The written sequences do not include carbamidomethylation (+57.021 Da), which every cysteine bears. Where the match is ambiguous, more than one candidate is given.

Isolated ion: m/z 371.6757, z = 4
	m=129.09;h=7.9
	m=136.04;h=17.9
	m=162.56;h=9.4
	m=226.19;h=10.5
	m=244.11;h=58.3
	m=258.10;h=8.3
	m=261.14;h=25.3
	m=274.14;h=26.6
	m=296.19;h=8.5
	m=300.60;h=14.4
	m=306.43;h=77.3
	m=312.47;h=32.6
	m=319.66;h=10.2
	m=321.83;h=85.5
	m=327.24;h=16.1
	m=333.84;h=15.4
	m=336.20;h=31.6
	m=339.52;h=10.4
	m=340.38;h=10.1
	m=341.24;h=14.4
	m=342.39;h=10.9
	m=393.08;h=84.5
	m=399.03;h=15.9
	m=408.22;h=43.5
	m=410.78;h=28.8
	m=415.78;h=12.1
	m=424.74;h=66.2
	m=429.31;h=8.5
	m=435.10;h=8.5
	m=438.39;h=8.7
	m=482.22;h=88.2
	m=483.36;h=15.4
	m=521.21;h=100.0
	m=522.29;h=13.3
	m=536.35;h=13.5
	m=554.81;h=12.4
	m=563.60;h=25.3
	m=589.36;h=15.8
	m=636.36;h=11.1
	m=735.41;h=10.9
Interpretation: YSHISM[Oxidation]LDYNPK
Certainty: probable, 90%
PTMs: oxidation on M6
Molecular formula: C66H98N16O21S
Matched intensity: 41%
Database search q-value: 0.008
Observed mass: 1482.674 Da
Order not shown by the fragments: Y1-M6, Y9-N10, P11-K12
Assigned peaks:
  129.09 y(1)-H2O
  136.04 immonium Y
  226.19 y(2)-H2O
  244.11 y(2)
  261.14 y(4) 2+
  341.24 y(3)-NH3
  415.78 b(7)-H2O 2+
  424.74 b(7) 2+
  482.22 b(8) 2+
  521.21 y(4)
  522.29 y(4) M+1
  554.81 b(9)-H2O 2+
  636.36 y(5)
  735.41 b(6)

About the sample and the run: Species in the dataset: Mus musculus and Rattus norvegicus. Experimental condition: method: Orbitrap Elite, nanoLC-MS/MS, CID top-10, positive; genotype: wild type; treatment: affinity purification with anti-His-tag antibody. Digested with trypsin. Fragmentation: CID. Fragment m/z values are accurate only to about 0.5.